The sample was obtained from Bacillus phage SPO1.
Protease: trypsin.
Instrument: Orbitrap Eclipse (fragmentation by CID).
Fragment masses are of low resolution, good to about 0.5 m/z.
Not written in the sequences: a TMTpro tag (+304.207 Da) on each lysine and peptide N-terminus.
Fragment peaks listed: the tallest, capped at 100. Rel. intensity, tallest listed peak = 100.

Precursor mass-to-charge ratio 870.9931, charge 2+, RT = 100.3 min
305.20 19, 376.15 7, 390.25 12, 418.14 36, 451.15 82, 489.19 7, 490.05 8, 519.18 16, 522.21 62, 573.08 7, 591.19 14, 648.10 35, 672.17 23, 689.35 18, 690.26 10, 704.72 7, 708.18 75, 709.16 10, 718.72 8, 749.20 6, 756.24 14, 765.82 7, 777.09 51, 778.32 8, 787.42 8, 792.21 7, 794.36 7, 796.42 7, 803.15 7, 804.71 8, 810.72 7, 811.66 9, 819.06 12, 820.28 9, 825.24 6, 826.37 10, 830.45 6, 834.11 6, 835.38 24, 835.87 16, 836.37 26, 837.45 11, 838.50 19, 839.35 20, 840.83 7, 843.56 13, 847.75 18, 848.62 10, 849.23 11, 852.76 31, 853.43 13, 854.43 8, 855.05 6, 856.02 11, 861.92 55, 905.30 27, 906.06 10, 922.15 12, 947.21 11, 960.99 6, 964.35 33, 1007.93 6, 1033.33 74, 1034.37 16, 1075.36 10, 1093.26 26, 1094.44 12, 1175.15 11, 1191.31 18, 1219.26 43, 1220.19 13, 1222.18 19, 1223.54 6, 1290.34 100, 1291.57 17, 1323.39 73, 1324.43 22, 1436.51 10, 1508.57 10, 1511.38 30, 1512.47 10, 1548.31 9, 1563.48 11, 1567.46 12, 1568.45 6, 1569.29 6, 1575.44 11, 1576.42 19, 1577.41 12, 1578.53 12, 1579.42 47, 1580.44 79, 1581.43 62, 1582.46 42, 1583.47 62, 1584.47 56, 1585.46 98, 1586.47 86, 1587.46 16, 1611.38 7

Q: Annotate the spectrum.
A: 451.15 is y1+ | 522.21 is y2+ | 708.18 is y3+ | 836.37 is y4+ | 964.35 is y5+ | 1093.26 is y6+ | 1222.18 is y7+ | 1323.39 is y8+ | 418.14 is b1+ | 519.18 is b2+ | 648.10 is b3+ | 777.09 is b4+ | 905.30 is b5+ | 1033.33 is b6+ | 1219.26 is b7+ | 1290.34 is b8+ | 947.21 is y5-NH3+ | 1075.36 is y6-H2O+ | 390.25 is a1+ | 749.20 is a4+ | 861.92 is precursor-H2O++ | 709.16 is y3+ isotope | 837.45 is y4+ isotope | 1034.37 is b6+ isotope | 1094.44 is y6+ isotope | 1220.19 is b7+ isotope | 1324.43 is y8+ isotope

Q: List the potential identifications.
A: LTEEQQWAK (99%)

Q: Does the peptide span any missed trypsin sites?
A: None were missed.

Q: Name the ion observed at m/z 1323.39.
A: mz=1323.39; ion=y8+; description=the last 8 residues (TEEQQWAK), charge 1+

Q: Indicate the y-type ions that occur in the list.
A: y1, y2, y3, y4, y5, y6, y7 and y8.

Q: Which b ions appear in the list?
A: b1, b2, b3, b4, b5, b6, b7 and b8.